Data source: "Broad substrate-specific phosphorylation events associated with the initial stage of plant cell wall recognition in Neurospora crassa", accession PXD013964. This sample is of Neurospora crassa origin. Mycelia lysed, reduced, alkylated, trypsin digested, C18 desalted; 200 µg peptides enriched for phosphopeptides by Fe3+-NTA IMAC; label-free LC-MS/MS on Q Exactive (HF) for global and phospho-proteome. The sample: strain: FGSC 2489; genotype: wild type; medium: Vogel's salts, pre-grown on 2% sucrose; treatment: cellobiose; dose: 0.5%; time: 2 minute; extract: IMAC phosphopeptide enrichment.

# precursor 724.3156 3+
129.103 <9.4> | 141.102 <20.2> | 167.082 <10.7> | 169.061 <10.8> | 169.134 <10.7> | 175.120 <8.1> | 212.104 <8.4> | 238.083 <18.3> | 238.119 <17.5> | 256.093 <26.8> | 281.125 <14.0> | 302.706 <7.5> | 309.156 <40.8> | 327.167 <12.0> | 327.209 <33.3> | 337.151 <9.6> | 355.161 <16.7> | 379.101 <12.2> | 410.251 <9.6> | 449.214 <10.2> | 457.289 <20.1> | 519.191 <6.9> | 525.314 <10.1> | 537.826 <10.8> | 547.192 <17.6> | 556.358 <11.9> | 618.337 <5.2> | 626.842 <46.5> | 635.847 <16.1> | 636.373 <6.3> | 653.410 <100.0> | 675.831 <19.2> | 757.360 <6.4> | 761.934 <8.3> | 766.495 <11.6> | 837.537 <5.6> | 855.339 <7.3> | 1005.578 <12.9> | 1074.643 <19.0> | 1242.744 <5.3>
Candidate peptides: not identified